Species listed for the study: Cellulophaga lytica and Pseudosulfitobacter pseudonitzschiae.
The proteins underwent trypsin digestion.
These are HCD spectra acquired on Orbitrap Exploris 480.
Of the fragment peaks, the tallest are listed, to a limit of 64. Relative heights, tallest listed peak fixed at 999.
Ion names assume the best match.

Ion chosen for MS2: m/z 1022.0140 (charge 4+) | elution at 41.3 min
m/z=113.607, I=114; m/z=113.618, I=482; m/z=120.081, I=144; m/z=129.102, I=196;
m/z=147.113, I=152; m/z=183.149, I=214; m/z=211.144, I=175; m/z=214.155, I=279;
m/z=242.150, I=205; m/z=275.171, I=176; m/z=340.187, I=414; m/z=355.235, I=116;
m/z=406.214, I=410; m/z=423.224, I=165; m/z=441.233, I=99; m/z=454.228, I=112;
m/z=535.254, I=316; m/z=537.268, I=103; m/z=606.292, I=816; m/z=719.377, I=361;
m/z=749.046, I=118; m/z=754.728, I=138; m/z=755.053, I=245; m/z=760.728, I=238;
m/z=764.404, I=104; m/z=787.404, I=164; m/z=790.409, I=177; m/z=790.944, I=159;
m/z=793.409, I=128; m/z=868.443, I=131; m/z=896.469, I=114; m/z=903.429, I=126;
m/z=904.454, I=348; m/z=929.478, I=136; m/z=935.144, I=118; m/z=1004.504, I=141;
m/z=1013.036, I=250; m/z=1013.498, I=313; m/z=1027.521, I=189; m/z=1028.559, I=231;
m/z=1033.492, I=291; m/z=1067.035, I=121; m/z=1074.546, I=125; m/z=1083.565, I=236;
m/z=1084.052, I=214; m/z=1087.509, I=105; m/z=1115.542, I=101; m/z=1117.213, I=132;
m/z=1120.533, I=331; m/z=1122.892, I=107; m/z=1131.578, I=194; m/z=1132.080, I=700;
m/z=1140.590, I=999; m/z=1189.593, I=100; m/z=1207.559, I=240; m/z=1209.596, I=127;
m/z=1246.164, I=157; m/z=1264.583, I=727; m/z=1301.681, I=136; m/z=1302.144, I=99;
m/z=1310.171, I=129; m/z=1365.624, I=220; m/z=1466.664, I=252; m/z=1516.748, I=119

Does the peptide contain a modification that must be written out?
Modifications to report: none.

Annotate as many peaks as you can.
147.113 y1; 275.171 y2; 406.214 y3; 535.254 y4; 606.292 y5; 719.377 y6; 790.409 y7; 904.454 y8; 1033.492 y9; 1120.533 y10; 1207.559 y11; 1264.583 y12; 1365.624 y13; 1466.664 y14; 903.429 y17^2+; 242.150 b2; 355.235 b3; 1516.748 b13; 896.469 b15^2+; 1083.565 b18^2+; 1140.590 b19^2+; 760.728 b19^3+; 1310.171 b22^2+; 1122.892 b30^3+; 129.102 y1-H2O; 1074.546 b18-H2O^2+; 1131.578 b19-H2O^2+; 1132.080 b19-NH3^2+; 1301.681 b22-NH3^2+; 214.155 a2; 183.149 int PL-CO; 211.144 int PL; 340.187 int PLE; 441.233 int PLET; 454.228 int NPLE; 120.081 imm(F)

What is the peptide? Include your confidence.
QILEEFKAENSNIKFNFINPLETTGSSENAIAEMQK
Probability: 99%

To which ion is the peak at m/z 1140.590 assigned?
mz=1140.590; ion=b19^2+; description=the first 19 residues (QILEEFKAENSNIKFNFIN), charge 2+

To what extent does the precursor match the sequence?
theoretical_mz=1022.0098; error=+4.2 ppm.